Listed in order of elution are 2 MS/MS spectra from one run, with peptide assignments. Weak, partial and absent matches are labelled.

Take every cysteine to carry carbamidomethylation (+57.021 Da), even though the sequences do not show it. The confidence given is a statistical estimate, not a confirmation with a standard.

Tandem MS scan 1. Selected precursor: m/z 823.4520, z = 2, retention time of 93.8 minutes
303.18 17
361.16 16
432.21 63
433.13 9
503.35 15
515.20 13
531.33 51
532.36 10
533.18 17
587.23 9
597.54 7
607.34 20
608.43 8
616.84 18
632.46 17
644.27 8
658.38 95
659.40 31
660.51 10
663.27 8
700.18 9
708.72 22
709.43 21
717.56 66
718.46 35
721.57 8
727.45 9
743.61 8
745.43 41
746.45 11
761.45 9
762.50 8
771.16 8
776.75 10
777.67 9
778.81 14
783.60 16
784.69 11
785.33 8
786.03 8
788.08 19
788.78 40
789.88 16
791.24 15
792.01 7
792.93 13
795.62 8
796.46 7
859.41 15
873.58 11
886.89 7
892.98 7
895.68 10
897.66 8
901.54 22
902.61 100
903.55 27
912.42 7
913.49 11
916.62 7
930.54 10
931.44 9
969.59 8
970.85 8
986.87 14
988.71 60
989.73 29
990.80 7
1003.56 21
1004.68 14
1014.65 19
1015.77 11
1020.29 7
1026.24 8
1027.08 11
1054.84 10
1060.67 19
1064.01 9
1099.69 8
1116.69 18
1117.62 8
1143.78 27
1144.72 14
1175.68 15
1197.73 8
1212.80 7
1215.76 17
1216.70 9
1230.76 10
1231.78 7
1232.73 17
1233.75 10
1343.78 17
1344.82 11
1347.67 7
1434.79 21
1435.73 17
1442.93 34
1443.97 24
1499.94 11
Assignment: LRCLDGSVIESLVGK
Estimated confidence: 0.99
Share of listed intensity explained: 32% | Bond coverage: 8 of 14
Matched peaks:
mz,ion
303.18,y3 +VGK
503.35,y5 +SL
632.46,y6 +E
745.43,y7 +I
988.71,y10 +GSV
658.38,b5
901.54,b8 +GSV
1014.65,b9 +I
1143.78,b10 +E
1230.76,b11 +S
1343.78,b12 +L
1442.93,b13 +V
1499.94,b14 +G
785.33,b7-NH3
1212.80,b11-H2O
873.58,a8
659.40,b5 13C
746.45,y7 13C
989.73,y10 13C
1015.77,b9 13C
1144.72,b10 13C
1231.78,b11 13C
1344.82,b12 13C
1443.97,b13 13C

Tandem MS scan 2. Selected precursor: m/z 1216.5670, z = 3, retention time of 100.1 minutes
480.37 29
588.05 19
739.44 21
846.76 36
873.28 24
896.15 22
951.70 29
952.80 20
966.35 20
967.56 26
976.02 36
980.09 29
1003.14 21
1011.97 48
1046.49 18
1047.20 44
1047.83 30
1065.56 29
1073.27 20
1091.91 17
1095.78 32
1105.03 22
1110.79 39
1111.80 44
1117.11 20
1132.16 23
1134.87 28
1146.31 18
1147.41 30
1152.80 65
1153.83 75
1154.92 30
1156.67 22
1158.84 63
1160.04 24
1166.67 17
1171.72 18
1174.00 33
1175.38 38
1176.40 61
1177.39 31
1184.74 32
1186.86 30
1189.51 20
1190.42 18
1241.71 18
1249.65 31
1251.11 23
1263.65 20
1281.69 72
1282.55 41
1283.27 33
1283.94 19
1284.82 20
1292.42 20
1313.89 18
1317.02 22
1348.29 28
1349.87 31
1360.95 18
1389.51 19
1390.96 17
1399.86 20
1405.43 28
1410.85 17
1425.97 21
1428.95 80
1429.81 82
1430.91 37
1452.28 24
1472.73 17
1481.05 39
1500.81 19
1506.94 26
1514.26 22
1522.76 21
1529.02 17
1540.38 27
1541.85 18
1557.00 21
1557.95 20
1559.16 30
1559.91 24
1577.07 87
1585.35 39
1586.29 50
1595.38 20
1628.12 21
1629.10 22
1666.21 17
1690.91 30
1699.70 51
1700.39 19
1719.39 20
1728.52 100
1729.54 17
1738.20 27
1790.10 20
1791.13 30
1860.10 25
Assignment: unassigned

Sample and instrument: The biological source of the sample is Gallus gallus. The study asks how the proteome of the hen egg vitelline membrane changes during 28 days of egg storage at 4 °C and at 20 °C. Membranes from freshly laid eggs and from stored eggs were pooled (six pools of four eggs per condition) and analysed by label-free GeLC-MS/MS in technical triplicate. Proteins were digested with trypsin. Measurements were performed with LTQ Orbitrap Velos as the instrument. The fragment scans are low resolution (about ±0.5 m/z).